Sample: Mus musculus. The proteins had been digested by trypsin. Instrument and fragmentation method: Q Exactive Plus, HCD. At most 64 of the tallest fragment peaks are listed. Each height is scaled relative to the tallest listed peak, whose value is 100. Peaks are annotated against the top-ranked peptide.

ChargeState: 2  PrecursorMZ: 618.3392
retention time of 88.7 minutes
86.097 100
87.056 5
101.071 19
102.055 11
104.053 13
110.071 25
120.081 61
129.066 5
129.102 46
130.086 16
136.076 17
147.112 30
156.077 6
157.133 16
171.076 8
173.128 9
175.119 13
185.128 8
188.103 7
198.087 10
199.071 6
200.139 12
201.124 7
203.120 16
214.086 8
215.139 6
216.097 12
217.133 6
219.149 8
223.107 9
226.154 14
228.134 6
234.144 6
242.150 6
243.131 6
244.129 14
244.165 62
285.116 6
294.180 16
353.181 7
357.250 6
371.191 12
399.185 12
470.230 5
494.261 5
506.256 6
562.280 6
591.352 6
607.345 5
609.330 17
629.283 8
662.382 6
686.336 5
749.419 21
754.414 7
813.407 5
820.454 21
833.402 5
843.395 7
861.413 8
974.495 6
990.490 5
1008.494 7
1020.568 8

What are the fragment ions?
{"147.112": "y1 +K", "244.165": "y2 +P", "357.250": "y3 +L", "591.352": "y5 +SF", "662.382": "y6 +A", "749.419": "y7 +S", "820.454": "y8 +A", "1020.568": "y10 +SL", "216.097": "b2 +QS", "129.102": "y1-H2O", "130.086": "y1-NH3", "226.154": "y2-H2O", "198.087": "b2-H2O", "199.071": "b2-NH3", "285.116": "b3-H2O", "399.185": "b4-NH3", "470.230": "b5-NH3", "861.413": "b9-H2O", "974.495": "b10-H2O", "101.071": "a1", "188.103": "a2", "609.330": "precursor-H2O^2", "157.133": "LA-CO internal", "173.128": "SL-CO internal", "185.128": "LA internal", "201.124": "SL internal", "86.097": "imm. L/I", "120.081": "imm. F"}

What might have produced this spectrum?
QSSLASASFLPK
Estimated confidence: 90%

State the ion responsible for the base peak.
At m/z 86.097 the ion is imm. L/I, which denotes the immonium ion of leucine or isoleucine.

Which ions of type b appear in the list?
b2.